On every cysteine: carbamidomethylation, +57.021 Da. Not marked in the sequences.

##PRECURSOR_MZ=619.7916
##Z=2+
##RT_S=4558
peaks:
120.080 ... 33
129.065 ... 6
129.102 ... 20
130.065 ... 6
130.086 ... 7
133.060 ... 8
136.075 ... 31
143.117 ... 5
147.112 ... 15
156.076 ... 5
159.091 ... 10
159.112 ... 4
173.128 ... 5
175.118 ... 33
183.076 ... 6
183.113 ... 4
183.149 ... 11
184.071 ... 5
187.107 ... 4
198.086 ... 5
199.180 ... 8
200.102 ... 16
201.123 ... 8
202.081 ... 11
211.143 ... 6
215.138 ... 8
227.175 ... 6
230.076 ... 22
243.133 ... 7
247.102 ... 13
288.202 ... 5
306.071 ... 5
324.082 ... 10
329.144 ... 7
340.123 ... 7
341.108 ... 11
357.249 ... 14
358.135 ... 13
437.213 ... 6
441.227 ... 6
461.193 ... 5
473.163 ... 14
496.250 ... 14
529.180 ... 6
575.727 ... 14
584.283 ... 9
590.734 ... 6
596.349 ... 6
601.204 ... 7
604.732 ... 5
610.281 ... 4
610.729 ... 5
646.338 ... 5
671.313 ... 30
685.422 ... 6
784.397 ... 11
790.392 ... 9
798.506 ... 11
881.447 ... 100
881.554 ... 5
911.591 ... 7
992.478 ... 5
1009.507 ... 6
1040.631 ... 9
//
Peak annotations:
* 881.45 = y7+
* 175.12 = y1+
* 120.08 = immonium F
* 671.31 = y5+
* 230.08 = b2+
* 496.25 = y8-H2O++
* 358.14 = b3+
* 183.15 = int(PI-CO)
* 784.40 = y6+
* 202.08 = a2+
* 341.11 = b3-NH3+
* 584.28 = y4+
* 201.12 = int(IS)
* 340.12 = b3-H2O+
* 437.21 = y3+
* 441.23 = y7++
* 211.14 = int(PI)
* 1009.51 = y8+
* 173.13 = int(IS-CO)
* 992.48 = y8-NH3+
* 183.11 = int(IS-H2O)
Best candidate: NDQPISFFDR (99%)
PTMs: none
From protein: Myomesin-3 (Myom3, A2ABU4)
Residues: 1373-1382
Observed mass: 1237.569 Da
Stretches of unproven order: N1-D2, F8-D9

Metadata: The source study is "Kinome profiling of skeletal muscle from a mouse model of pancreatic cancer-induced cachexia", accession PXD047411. Biological source: Mus musculus. The sample: strain: C57BL/6J; material: quadriceps muscle; extract: multiplexed kinase inhibitor bead enrichment. Proteins were subjected to digestion with trypsin. Spectra from Q Exactive HF, fragmentation method HCD.